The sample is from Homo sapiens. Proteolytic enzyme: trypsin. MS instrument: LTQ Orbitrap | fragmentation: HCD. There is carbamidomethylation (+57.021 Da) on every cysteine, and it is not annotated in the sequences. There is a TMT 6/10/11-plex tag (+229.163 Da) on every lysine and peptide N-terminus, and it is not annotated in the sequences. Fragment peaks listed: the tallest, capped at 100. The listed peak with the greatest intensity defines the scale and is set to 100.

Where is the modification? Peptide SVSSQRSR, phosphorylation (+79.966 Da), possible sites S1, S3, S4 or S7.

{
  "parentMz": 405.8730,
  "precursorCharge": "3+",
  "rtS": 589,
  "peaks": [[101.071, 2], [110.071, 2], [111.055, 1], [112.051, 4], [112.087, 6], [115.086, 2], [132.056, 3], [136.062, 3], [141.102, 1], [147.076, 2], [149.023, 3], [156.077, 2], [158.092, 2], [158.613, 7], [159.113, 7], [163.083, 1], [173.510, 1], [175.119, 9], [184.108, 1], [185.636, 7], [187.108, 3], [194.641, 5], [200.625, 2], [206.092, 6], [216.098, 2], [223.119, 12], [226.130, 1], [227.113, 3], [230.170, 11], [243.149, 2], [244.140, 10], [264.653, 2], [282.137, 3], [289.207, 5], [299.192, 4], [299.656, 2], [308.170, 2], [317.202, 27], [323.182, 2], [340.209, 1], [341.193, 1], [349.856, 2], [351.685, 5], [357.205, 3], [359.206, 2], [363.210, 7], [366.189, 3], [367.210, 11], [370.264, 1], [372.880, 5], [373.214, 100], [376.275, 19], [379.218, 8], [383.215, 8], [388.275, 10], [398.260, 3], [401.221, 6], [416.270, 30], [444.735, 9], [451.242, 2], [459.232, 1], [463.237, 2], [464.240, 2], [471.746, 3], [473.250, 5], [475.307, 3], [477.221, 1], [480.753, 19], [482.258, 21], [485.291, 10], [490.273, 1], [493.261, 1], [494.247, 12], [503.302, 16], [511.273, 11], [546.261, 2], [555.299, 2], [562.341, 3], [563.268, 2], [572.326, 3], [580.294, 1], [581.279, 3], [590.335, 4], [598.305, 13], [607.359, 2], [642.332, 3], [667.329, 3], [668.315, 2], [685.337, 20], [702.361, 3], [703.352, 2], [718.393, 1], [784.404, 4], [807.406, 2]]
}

b_4+ at 590.335 and b_5+ at 718.393 will fit S7 but will not fit S4. Compatible with b_3+ at 503.302, b_4+ at 590.335 and b_5+ at 718.393: S7. Not compatible: S3. On the basis of b_1+ at 317.202, b_2+ at 416.270 and b_3+ at 503.302, the site that fits is S7, not S1. SVSSQRS[+79.9663]R, with S7 as the site.

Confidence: near certain
Assignments: y_1+ at 175.119 | b_1+ at 317.202 | b_2+ at 416.270 | b_3+ at 503.302 | b_4+ at 590.335 | b_5+ at 718.393 | y_1-NH3+ at 158.092 | y_2-H3PO4+ at 244.140 | y_3-H3PO4++ at 200.625 | y_4-H3PO4++ at 264.653 | y_5-H3PO4++ at 308.170 | y_6-H3PO4+ at 702.361 | y_6-H3PO4++ at 351.685 | y_7-H3PO4++ at 401.221 | b_2-H2O+ at 398.260 | b_3-H2O+ at 485.291 | b_4-H2O+ at 572.326 | a_1+ at 289.207 | a_2+ at 388.275 | a_3+ at 475.307 | a_4+ at 562.341 | p-H3PO4+++ at 373.214 | internal VS-CO at 159.113 | internal VS at 187.108 | internal SQ at 216.098 | internal SSQR at 459.232 | imm Q at 101.071 | imm R-NH3 at 112.087 | intact tag at 230.170